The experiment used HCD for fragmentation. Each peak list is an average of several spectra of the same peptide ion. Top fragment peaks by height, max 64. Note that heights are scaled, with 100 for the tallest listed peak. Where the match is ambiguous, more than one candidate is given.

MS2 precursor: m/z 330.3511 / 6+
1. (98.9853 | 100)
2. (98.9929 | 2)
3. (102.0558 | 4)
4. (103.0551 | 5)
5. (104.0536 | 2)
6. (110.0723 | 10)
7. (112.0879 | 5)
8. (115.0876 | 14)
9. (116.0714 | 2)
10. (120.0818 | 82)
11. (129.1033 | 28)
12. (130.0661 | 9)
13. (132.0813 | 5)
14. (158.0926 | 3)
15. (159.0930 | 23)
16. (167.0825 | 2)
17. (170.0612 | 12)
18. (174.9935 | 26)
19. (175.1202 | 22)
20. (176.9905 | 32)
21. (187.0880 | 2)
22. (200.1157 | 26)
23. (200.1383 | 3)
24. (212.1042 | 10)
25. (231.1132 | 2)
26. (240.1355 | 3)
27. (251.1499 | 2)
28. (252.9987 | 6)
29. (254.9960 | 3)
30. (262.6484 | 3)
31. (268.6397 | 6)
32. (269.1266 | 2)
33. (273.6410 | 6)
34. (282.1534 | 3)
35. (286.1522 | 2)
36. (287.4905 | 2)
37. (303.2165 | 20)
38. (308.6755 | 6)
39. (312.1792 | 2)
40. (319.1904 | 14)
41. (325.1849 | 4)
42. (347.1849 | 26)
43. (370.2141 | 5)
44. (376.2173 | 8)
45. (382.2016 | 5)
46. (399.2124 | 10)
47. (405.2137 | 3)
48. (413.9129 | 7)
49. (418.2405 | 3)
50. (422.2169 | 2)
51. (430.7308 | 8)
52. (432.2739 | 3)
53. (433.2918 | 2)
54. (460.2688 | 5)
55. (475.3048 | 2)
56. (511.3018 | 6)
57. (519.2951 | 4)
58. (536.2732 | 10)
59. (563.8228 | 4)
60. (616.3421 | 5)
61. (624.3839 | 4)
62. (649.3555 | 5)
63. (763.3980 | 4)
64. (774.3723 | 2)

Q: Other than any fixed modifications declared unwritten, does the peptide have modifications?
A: No, nothing to report.

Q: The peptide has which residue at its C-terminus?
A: Arginine (R)

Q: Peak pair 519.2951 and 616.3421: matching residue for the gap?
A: The spacing of 97.0470 matches proline (P), whose residue mass is 97.0528.

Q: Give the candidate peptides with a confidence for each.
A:
1) FKEFWIERPKPTDKR | confident

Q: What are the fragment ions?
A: 175.1202: y1, 303.2165: y2, 418.2405: y3, 519.2951: y4, 616.3421: y5, 308.6755: y5++, 563.8228: y9++, 376.2173: y9+++, 413.9129: y10+++, 405.2137: b3, 158.0926: y1-NH3, 511.3018: internal ERPK, 102.0558: E immonium, 112.0879: R-NH3 immonium, 120.0818: F immonium, 159.0930: W immonium

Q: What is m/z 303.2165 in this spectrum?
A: mz=303.2165; ion=y2; description=the last 2 residues (KR), charge 1+

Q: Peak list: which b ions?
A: b3.

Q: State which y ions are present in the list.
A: y1, y2, y3, y4, y5, y9 and y10.